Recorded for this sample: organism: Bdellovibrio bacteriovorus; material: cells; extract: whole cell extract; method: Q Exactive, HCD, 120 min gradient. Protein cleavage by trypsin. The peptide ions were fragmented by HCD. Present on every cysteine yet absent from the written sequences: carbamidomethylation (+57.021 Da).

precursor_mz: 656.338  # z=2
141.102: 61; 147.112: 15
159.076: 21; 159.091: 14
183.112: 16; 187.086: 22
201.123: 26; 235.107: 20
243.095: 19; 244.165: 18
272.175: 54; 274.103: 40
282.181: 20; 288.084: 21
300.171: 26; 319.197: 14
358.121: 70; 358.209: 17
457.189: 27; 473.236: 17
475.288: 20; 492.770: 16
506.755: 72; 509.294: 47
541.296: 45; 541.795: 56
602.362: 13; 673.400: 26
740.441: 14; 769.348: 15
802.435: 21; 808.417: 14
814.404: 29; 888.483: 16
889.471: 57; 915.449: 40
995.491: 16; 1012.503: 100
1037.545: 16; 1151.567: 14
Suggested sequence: LWPTNNLDNPK (prob. 99%)
Elemental formula: C59H90N16O18
Calculated monoisotopic mass: 1310.6619 Da
Cleavages seen: 7 of 10
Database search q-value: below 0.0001
From protein: Metallopeptidase (B9G79_01765, A0A1Z3N4I4)
Residues: 157-167
Organism: Bdellovibrio bacteriovorus
Interpreted peaks: 1012.50 (y9), 506.76 (y9++), 272.18 (a2), 915.45 (y8), 814.40 (y7), 300.17 (b2), 244.17 (y2), 358.21 (y3), 473.24 (y4), 147.11 (y1), 159.09 (W immonium)
Probably co-isolated: SADFSEAVQTVR [z=2] - 159.08 (b2), 274.10 (b3), 602.36 (y5), 673.40 (y6), 802.44 (y7), 889.47 (y8), 1151.57 (y10)